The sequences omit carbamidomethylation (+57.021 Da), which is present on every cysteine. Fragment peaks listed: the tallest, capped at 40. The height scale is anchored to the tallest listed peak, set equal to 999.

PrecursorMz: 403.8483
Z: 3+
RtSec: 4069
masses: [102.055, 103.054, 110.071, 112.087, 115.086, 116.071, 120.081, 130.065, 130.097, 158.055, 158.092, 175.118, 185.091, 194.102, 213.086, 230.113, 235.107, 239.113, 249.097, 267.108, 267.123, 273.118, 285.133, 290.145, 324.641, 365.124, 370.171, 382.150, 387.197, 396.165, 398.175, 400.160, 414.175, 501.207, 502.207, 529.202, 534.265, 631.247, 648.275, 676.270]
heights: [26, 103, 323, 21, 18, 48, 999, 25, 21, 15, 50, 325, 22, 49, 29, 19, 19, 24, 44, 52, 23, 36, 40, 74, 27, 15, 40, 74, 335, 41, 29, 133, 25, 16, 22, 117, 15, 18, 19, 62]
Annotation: 175.12 -> y1 | 290.15 -> y2 | 387.20 -> y3 | 194.10 -> y3^2+ | 534.27 -> y4 | 400.16 -> b3 | 529.20 -> b4 | 676.27 -> b5 | 158.09 -> y1-NH3 | 273.12 -> y2-NH3 | 370.17 -> y3-NH3 | 382.15 -> b3-H2O | 235.11 -> a2 | 501.21 -> a4 | 648.28 -> a5 | 398.18 -> parent-NH3^3+ | 185.09 -> int(PD-CO) | 213.09 -> int(PD) | 239.11 -> int(HE-CO) | 249.10 -> int(HE-H2O) | 267.11 -> int(HE) | 285.13 -> int(FH) | 396.17 -> int(FHE-H2O) | 414.18 -> int(FHE) | 102.06 -> imm E | 110.07 -> imm H | 112.09 -> imm R-NH3 | 120.08 -> imm F
ID: DFHEFFPDR - almost certain
Mods: none
Theoretical neutral mass: 1208.5251 Da
Precursor error: -1.7 ppm
Bonds covered: 6 of 8
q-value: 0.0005
Source protein: Alpha-1,4 glucan phosphorylase (bma-pygl-1, A0A0K0JKZ9)
Position in protein: 474-482
Taxon: Brugia malayi
Neutral mass: 1208.523 Da
Stretches of unproven order: D1-H3

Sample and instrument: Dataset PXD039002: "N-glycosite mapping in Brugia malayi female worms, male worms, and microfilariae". Derived from Brugia malayi. Enzymatic digestion was performed using trypsin. Fragmentation: HCD; instrument: Q Exactive.